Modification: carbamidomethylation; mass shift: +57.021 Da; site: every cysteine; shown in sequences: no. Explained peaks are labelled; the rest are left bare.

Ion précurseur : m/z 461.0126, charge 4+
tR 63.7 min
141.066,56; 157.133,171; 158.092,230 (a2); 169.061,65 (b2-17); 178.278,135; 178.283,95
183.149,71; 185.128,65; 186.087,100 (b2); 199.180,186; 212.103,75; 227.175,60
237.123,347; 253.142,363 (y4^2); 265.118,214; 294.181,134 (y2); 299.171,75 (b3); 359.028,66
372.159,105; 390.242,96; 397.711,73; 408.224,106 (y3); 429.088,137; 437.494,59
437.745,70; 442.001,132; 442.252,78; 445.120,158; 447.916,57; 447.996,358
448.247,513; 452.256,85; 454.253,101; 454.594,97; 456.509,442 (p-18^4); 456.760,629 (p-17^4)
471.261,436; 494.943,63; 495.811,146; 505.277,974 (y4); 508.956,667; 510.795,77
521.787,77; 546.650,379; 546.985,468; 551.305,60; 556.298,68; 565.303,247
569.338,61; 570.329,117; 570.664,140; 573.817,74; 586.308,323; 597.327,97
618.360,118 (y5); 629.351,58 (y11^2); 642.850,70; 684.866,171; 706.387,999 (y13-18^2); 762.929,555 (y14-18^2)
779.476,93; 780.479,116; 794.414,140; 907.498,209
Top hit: NAIIATGSRPIELPNFK [90%]
Molecular formula: C83H137N23O24
Calculated monoisotopic mass: 1840.0207 Da
Precursor mass error: +0.3 ppm
Protein match: Dihydrolipoyl dehydrogenase (pdhD, P21880)
Position in protein: 142-158
Taxon: Bacillus subtilis
Precursor neutral mass: 1840.021 Da

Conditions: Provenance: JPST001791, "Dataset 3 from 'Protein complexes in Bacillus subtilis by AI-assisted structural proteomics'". The sample was sourced from Bacillus subtilis subsp. subtilis str. 168. Recorded for this sample: strain: 168; material: cells, soluble proteome; treatment: in-cell crosslinking with DSSO; extract: crosslinked peptides enriched by cation exchange and size exclusion chromatography. Protease: trypsin. Which instrument? Orbitrap Fusion Lumos.